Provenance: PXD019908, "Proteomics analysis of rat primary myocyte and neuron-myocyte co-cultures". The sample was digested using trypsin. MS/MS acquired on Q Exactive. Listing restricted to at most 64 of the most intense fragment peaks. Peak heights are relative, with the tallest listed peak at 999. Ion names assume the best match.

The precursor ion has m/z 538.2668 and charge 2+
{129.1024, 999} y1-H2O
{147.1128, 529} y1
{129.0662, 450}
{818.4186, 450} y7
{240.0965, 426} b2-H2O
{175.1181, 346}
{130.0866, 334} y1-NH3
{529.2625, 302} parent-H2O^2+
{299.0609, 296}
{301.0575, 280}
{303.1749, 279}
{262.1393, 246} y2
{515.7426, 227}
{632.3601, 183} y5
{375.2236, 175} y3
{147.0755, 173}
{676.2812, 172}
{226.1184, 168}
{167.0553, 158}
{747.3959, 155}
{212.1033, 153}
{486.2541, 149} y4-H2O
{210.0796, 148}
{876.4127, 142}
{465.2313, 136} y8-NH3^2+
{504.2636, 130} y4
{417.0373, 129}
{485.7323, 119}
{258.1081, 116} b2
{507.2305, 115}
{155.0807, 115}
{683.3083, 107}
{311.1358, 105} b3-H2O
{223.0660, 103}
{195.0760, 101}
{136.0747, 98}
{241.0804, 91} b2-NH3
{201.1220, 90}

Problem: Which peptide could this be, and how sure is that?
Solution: EQADKELDK [99%]

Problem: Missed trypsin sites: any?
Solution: 1 (after K5).

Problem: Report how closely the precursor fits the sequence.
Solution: The theoretical value, m/z 538.2669, yields a relative error of -0.3 ppm.